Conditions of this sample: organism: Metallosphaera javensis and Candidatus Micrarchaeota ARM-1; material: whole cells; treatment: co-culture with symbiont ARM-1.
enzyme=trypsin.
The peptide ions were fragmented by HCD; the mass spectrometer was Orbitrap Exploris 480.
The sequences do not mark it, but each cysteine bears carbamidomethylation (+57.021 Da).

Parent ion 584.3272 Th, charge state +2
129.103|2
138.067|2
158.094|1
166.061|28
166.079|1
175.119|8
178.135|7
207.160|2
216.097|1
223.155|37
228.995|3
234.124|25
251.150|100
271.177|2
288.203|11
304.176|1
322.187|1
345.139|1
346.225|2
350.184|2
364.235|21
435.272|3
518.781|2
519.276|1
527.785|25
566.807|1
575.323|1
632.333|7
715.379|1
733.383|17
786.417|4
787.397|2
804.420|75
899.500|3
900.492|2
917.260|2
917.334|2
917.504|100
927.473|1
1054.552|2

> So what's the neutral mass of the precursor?
The m/z less the proton mass (1.00728), all multiplied by 2, is 1166.640 Da.

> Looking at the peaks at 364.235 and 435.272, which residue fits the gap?
The gap amounts to 71.037; the matching residue is alanine (A) at residue mass 71.037.

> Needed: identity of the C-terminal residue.
The residue is arginine (R).

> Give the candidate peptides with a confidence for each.
- LHIATSQEIR | 99%

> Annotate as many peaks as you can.
y1 at 175.119, y2 at 288.203, y5 at 632.333, y6 at 733.383, y7 at 804.420, y8 at 917.504, y9(2+) at 527.785, b2 at 251.150, b3 at 364.235, b4 at 435.272, y1-NH3 at 158.094, y2-NH3 at 271.177, y6-H2O at 715.379, y7-H2O at 786.417, y7-NH3 at 787.397, y8-H2O at 899.500, y9-H2O(2+) at 518.781, y9-NH3(2+) at 519.276, b3-H2O at 346.225, a2 at 223.155, p-H2O(2+) at 575.323, int SQ at 216.097, int HIA at 322.187, int SQE at 345.139

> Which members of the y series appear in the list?
y1, y2, y5, y6, y7, y8 and y9.

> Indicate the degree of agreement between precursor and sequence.
m/z (calc) = 584.3277; error = -0.8 ppm.